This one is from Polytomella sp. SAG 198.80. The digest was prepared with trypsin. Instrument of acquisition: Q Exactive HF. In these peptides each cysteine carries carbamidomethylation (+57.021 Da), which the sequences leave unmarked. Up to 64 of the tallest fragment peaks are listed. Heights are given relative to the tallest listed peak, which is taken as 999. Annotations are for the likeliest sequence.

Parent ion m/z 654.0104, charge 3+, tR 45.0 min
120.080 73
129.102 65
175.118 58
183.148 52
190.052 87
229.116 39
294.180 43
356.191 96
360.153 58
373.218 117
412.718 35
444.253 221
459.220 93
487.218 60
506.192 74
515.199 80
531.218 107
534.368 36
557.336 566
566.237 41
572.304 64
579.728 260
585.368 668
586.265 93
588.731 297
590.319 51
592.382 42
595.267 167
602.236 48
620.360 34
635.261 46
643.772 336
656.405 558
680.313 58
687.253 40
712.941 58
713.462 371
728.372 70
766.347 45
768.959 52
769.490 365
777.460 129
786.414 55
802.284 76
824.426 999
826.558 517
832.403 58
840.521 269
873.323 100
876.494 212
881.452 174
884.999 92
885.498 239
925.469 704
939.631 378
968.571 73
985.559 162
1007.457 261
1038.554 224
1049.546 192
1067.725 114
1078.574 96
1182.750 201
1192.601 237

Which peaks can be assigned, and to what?
557.34 = y5 | 656.41 = y6 | 769.49 = y7 | 840.52 = y8 | 444.25 = y4 | 373.22 = y3 | 356.19 = y3-NH3 | 459.22 = b4-H2O | 968.57 = y9 | 120.08 = immonium F | 572.30 = b5-H2O | 175.12 = y1 | 590.32 = b5 | 229.12 = b2

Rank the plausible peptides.
LDFTINQCQALVLAPTR (prob. 0.99)